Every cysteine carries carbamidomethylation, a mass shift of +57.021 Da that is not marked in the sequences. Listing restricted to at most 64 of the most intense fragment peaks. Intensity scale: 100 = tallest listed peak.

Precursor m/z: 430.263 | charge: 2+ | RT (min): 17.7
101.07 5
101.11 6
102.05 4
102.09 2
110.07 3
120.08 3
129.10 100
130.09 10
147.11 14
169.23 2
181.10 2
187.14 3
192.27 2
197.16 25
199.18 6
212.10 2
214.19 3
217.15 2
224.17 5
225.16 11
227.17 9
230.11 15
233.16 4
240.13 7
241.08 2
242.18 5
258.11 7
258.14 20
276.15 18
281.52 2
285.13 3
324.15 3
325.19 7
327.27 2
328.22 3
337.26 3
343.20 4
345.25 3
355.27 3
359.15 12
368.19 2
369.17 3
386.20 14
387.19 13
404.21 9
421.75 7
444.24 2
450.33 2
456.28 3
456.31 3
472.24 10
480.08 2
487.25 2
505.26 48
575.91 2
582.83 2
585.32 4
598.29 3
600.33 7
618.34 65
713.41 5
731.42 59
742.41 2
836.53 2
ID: KLITQEK
Match confidence: 0.99
Modified residues: none
Elemental formula: C38H70N10O12
Calculated monoisotopic mass: 858.5175 Da
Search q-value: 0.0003
Source protein: Aspartate ammonia-lyase (Fjoh_3403, A5FEE7)
Ion assignments:
mz,ion
101.07,immonium Q
101.11,a1
102.05,immonium E
129.10,y1-H2O
130.09,y1-NH3
147.11,y1
199.18,LI-CO internal
212.10,TQ-H2O internal
214.19,a2
224.17,b2-H2O
225.16,b2-NH3
227.17,LI internal
230.11,TQ internal
242.18,b2
258.11,QE internal
258.14,y2-H2O
276.15,y2
325.19,ITQ-H2O internal
327.27,a3
328.22,LIT internal
337.26,b3-H2O
343.20,ITQ internal
355.27,b3
359.15,TQE internal
386.20,y3-H2O
387.19,y3-NH3
404.21,y3
421.75,precursor-NH3²⁺
456.28,LITQ internal
456.31,b4
472.24,ITQE internal
487.25,y4-H2O
505.26,y4
600.33,y5-H2O
618.34,y5
713.41,b6
731.42,y6

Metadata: In terms of species, the sample is from Flavobacterium johnsoniae UW101. Recorded for this sample: strain: UW101; material: soluble fraction; extract: SDS-PAGE gel bands, trypsin digest. The proteins were cleaved with trypsin. The peptides were measured on Orbitrap Fusion Lumos.